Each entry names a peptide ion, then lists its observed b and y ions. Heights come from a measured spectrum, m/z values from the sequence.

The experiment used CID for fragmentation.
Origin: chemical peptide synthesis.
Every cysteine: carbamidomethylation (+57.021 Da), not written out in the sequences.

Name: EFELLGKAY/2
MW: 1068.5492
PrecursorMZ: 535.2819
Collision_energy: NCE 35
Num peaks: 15
182.0812 10 y1+
253.1183 8 y2+
277.1183 3 b2+
381.2133 6 y3+
406.1609 3 b3+
438.2347 100 y4+
444.7449 2 b8++
519.2449 5 b4+
551.3188 33 y5+
632.3290 18 b5+
664.4028 12 y6+
689.3505 2 b6+
793.4454 9 y7+
817.4454 8 b7+
888.4825 16 b8+

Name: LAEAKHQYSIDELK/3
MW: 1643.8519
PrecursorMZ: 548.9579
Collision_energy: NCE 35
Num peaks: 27
185.1284 12 b2+
260.1969 21 y2+
314.1711 4 b3+
352.6949 1 y6++
385.2082 2 b4+
389.2395 13 y3+
471.2456 9 b8++
498.2558 5 y8++
504.2664 8 y4+
513.3031 9 b5+
514.7616 4 b9++
566.7853 4 y9++
571.3036 3 b10++
617.3505 6 y5+
628.8171 13 b11++
630.8328 7 y10++
650.3621 3 b6+
666.3513 25 y11++
693.3384 48 b12++
704.3825 17 y6+
730.8726 100 y12++
749.8804 8 b13++
766.3912 46 y13++
778.4206 1 b7+
867.4458 9 y7+
995.5044 2 y8+
1132.5634 3 y9+

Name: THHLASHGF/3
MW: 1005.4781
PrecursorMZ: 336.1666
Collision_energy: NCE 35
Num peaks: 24
120.0606 63 b2++
166.0863 26 y1+
180.5870 1 y3++
188.5900 6 b3++
223.1077 39 y2+
224.1030 4 y4++
239.1139 29 b2+
245.1321 15 b4++
259.6215 1 y5++
280.6506 31 b5++
316.1635 100 y6++
324.1666 21 b6++
360.1666 6 y3+
376.1728 53 b3+
384.6930 24 y7++
392.6961 31 b7++
421.2068 58 b8++
447.1987 35 y4+
453.2225 71 y8++
489.2568 5 b4+
518.2358 36 y5+
560.2939 5 b5+
631.3198 7 y6+
647.3260 3 b6+

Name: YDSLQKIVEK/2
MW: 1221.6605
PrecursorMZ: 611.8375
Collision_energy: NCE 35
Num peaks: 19
276.1554 7 y2+
279.0975 8 b2+
366.1296 7 b3+
372.7343 2 y6++
375.2238 11 y3+
429.2764 2 y7++
472.7924 100 y8++
479.2137 2 b4+
488.3079 11 y4+
530.3058 19 y9++
616.4028 4 y5+
735.3672 2 b6+
744.4614 17 y6+
848.4512 10 b7+
857.5455 7 y7+
944.5775 14 y8+
947.5197 12 b8+
1059.6045 3 y9+
1076.5623 12 b9+

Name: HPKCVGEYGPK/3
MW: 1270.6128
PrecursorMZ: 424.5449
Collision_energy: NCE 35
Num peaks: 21
232.6288 2 y4++
235.1190 6 b2+
244.1656 2 y2+
262.1259 3 b4++
301.1870 3 y3+
311.6601 6 b5++
340.1709 2 b6++
363.2139 2 b3+
404.6922 4 b7++
455.2104 2 y8++
464.2504 10 y4+
486.2238 2 b8++
514.7346 4 b9++
519.2579 6 y9++
523.2446 1 b4+
563.2609 4 b10++
567.7842 100 y10++
593.2930 3 y5+
650.3144 23 y6+
749.3828 4 y7+
909.4135 6 y8+

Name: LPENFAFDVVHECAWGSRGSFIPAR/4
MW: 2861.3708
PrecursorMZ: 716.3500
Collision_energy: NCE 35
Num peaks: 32
524.2883 7 y10++
577.6108 50 y15+++
601.2980 7 b5+
610.6337 18 y16+++
617.3280 11 y11++
635.3168 7 b11++
643.6564 68 y17+++
652.8466 4 y12++
672.3351 4 b6+
681.9988 11 y18+++
690.3933 7 y6+
699.8381 11 b12++
705.9950 7 b18+++
731.0215 39 y19+++
732.8619 32 y13++
747.4148 4 y7+
754.7006 64 y20+++
797.3832 54 y14++
803.7234 46 y21+++
840.7303 4 b22+++
841.7377 100 y22+++
865.9127 68 y15++
873.0813 7 b23+++
884.7520 93 y23+++
915.4468 11 y16++
917.1028 61 y24+++
934.4305 14 b8+
964.9810 7 y17++
1022.4945 14 y18++
1096.0287 14 y19++
1131.5472 11 y20++
1132.5674 7 b10+

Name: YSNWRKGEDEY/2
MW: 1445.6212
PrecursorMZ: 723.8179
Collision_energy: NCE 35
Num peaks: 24
251.1026 4 b2+
311.1237 2 y2+
365.1456 3 b3+
426.1507 3 y3+
446.7249 1 b7++
511.2462 12 b8++
551.2249 7 b4+
555.1933 1 y4+
568.7596 100 b9++
598.7702 28 y9++
612.2148 2 y5+
633.2809 49 b10++
642.2862 87 y10++
707.3260 24 b5+
740.3098 13 y6+
835.4210 24 b6+
892.4424 7 b7+
896.4108 15 y7+
1021.4850 12 b8+
1082.4901 11 y8+
1136.5120 19 b9+
1196.5331 8 y9+
1265.5546 3 b10+
1283.5651 2 y10+

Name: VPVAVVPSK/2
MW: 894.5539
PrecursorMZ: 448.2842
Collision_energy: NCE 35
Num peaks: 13
197.1284 11 b2+
296.1969 4 b3+
331.1976 6 y3+
350.2236 4 y7++
367.2340 5 b4+
398.7500 100 y8++
430.2660 7 y4+
466.3024 4 b5+
529.3344 10 y5+
565.3708 3 b6+
600.3715 22 y6+
699.4399 21 y7+
796.4927 4 y8+